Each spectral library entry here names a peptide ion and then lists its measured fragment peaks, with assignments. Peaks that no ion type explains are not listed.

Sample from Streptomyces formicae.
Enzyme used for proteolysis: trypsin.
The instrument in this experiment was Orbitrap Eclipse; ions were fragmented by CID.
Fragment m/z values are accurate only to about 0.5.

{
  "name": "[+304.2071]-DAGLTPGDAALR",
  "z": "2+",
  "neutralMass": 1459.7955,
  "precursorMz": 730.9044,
  "x": [420.2,430.2,431.2,491.2,548.3,633.4,661.4,662.3,699.4,721.9,744.4,745.5,762.4,763.4,800.5,913.5,970.5,1031.5,1032.7,1041.6,1042.5,1102.6,1173.6,1286.6,1287.7],
  "relInt": [40,80,7,11,5,4,19,3,24,31,9,3,34,3,12,5,18,100,4,67,8,4,7,21,3],
  "ion": ["b1","y4","y4 iso1","b2","b3","a4","b4","b4 iso1","y7","precursor-H2O 2+","b5-H2O","b5-H2O iso1","b5","b5 iso1","y8","y9","y10","b8","b8 iso1","y11","y11 iso1","b9","b10","b11","b11 iso1"]
}
ID confidence: confident, 99%

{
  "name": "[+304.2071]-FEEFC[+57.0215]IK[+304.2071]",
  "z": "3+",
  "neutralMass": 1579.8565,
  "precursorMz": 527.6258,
  "x": [282.7,362.8,429.2,436.2,451.3,509.2,564.4,566.2,710.3,711.2,724.4,725.4,1017.5,1018.5],
  "relInt": [9,26,22,7,100,54,45,19,11,4,4,2,14,6],
  "ion": ["y2 2+","y3 2+","b4 2+","y4 2+","y1","b5 2+","y2","b6 2+","b3","b3 iso1","y3","y3 iso1","b5","b5 iso1"]
}
ID confidence: confident, 99%

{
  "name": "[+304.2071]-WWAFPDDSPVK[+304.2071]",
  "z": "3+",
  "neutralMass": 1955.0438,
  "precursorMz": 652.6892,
  "x": [324.2,425.3,451.4,452.3,522.3,531.3,550.4,595.8,605.0,629.5,640.7,647.5,677.4,694.8,703.9,734.5,748.4,749.4,753.6,849.5,895.5,896.5,1061.6,1107.6,1222.6,1309.7,1310.6],
  "relInt": [35,4,54,10,31,69,17,8,15,4,12,25,4,6,8,5,25,6,19,5,100,32,7,3,5,21,10],
  "ion": ["y3 2+","y5 2+","y1","y1 iso1","y7-H2O 2+","y7 2+","y2","y8-H2O 2+","y8 2+","y3-H2O","y9 2+","y3","b2","b9-H2O 2+","b9 2+","y4","b3","b3 iso1","b10 2+","y5","b4","b4 iso1","y7","b6","b7","b8","b8 iso1"]
}
ID confidence: confident, 99%

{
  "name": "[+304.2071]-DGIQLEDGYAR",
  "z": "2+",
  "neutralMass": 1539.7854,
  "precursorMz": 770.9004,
  "x": [420.3,466.2,467.2,477.4,581.3,590.3,710.4,718.3,719.3,761.9,823.3,831.5,951.4,960.5,961.4,1075.6,1076.5,1121.6,1122.5,1295.5,1366.7],
  "relInt": [17,85,6,4,16,8,4,14,5,15,5,11,8,23,3,100,10,40,8,4,3],
  "ion": ["b1","y4","y4 iso1","b2","y5","b3","y6","b4","b4 iso1","precursor-H2O 2+","y7","b5","y8","b6","b6 iso1","b7","b7 iso1","y10","y10 iso1","b9","b10"]
}
ID confidence: confident, 99%